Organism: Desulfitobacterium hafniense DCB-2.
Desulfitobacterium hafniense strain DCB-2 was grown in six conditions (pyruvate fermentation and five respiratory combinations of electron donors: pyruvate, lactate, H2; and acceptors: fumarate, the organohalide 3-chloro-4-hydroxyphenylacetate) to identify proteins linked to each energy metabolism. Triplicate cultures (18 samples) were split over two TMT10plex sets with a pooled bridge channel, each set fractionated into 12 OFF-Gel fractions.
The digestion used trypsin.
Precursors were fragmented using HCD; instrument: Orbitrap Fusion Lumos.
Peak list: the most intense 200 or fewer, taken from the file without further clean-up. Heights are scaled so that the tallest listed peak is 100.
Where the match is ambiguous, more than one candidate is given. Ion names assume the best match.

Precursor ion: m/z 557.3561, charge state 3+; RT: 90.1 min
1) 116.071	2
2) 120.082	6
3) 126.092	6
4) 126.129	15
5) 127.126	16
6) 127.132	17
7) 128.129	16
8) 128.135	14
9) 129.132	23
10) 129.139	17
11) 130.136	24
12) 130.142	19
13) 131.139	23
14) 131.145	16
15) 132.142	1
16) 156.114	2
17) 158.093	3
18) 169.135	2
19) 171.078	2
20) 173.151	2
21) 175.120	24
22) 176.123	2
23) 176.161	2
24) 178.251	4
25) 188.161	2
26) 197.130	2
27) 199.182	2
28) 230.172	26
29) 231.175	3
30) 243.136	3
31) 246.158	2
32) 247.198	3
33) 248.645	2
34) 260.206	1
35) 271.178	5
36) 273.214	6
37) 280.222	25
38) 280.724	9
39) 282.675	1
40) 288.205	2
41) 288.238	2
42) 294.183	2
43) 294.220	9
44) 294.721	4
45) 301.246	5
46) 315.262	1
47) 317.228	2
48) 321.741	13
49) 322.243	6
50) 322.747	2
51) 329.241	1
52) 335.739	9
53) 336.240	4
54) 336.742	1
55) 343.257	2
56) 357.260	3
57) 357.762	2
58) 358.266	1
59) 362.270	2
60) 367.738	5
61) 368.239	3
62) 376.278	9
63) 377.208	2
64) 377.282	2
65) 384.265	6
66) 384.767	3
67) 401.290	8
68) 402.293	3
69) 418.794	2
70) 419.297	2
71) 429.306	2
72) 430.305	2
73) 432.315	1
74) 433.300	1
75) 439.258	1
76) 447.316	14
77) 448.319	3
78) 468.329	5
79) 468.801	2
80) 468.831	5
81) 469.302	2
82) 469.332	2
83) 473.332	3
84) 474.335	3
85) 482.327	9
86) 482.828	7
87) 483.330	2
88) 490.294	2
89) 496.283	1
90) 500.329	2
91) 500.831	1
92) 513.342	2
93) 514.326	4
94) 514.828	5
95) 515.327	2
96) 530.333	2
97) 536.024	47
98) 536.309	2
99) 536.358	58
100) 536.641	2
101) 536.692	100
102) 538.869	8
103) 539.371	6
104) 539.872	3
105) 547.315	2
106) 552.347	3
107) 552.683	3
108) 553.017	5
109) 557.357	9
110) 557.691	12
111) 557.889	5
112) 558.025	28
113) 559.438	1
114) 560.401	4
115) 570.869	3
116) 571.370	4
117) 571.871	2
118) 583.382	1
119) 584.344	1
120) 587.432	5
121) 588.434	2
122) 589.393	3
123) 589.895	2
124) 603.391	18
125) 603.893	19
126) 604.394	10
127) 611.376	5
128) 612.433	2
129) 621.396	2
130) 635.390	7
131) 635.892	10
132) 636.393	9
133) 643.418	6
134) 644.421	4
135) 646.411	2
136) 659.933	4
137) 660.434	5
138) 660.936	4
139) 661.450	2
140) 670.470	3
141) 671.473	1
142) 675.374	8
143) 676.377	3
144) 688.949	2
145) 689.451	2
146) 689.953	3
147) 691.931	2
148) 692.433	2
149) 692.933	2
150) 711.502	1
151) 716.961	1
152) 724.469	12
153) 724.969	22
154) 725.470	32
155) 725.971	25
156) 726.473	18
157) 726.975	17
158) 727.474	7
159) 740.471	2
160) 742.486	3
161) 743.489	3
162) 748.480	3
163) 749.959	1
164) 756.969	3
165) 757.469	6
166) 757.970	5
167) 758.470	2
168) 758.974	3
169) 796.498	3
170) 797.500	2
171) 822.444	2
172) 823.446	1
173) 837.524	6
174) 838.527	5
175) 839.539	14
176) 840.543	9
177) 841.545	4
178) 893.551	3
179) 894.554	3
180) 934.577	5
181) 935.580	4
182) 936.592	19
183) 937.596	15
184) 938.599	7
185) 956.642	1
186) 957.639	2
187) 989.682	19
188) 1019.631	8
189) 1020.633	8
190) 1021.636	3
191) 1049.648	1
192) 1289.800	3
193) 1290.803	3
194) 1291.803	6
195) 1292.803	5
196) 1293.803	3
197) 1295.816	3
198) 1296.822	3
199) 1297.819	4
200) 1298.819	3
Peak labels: 126.129 is reporter, 127.126 is reporter, 127.132 is reporter, 128.129 is reporter, 128.135 is reporter, 129.132 is reporter, 129.139 is reporter, 130.136 is reporter, 130.142 is reporter, 131.139 is reporter, 131.145 is reporter, 132.142 is reporter isotope, 158.093 is y1-NH3, 175.120 is y1, 176.123 is y1 isotope, 230.172 is cleaved tag, 231.175 is cleaved tag isotope, 271.178 is y2-NH3, 288.205 is y2, 294.220 is b1++, 294.721 is b1++ isotope, 367.738 is b2++, 368.239 is b2++ isotope, 384.265 is y3-NH3, 401.290 is y3, 402.293 is y3 isotope, 468.801 is y8++, 469.302 is y8++ isotope, 514.326 is b5++, 530.333 is y4, 536.024 is precursor-CH4SO+++, 536.358 is precursor-CH4SO+++ isotope, 536.692 is precursor-CH4SO+++ 2nd isotope, 557.357 is precursor+++, 557.691 is precursor+++ isotope, 559.438 is a1, 570.869 is b6++, 571.370 is b6++ isotope, 571.871 is b6++ 2nd isotope, 587.432 is b1, 588.434 is b1 isotope, 635.390 is b7++, 635.892 is b7++ isotope, 636.393 is b7++ 2nd isotope, 643.418 is y5, 644.421 is y5 isotope, 670.470 is b2-CH4SO, 671.473 is b2-CH4SO isotope, 691.931 is b8++, 692.433 is b8++ isotope, 692.933 is b8++ 2nd isotope, 742.486 is y6, 743.489 is y6 isotope, 748.480 is b9++, 839.539 is y7, 840.543 is y7 isotope, 841.545 is y7 2nd isotope, 936.592 is y8, 937.596 is y8 isotope, 938.599 is y8 2nd isotope, 1019.631 is y9-CH4SO, 1020.633 is y9-CH4SO isotope, 1021.636 is y9-CH4SO 2nd isotope
Ranking:
1. (+229.16)-K(+229.16)M(+15.99)PPVLELIR (99%)
PTMs: a TMT 6/10/11-plex tag on the N-terminus, a TMT 6/10/11-plex tag on K1 and oxidation on M2
Theoretical neutral mass: 1669.0366 Da
Precursor error: +5.9 ppm
Bonds covered: 9 of 9
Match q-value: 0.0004
Source protein: Cysteine-rich domain-containing protein (Dhaf_2911, B8FYL1)
Residues: 17-26
Protein's organism: Desulfitobacterium hafniense
Neutral mass: 1669.046 Da
Order not shown by the fragments: none